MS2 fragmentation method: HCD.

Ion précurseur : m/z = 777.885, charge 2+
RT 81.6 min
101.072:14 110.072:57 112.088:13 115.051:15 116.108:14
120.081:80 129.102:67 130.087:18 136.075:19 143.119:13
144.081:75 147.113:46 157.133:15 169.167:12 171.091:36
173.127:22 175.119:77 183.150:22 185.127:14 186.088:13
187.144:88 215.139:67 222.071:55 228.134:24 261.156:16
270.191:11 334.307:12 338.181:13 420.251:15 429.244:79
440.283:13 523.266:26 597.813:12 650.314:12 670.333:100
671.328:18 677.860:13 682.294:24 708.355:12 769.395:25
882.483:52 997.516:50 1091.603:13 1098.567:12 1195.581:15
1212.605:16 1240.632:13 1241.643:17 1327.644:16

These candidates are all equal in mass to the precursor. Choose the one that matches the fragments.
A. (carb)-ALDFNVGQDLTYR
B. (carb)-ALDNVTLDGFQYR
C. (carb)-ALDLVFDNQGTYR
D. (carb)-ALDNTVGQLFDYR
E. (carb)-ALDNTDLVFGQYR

E
The b and y ion matches total 6 for A, 8 for B, 6 for C, 8 for D and 12 for E.

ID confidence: 0.99
Peak annotations:
ion	m/z
y1	175.119
y2	338.181
y4	523.266
y5	670.333
y6	769.395
y7	882.483
y8	997.516
y9	1098.567
y10	1212.605
y11	1327.644
b1	115.051
b2	228.134
y10-NH3	1195.581
imm Q	101.072
imm R-NH3	112.088
imm F	120.081
imm Y	136.075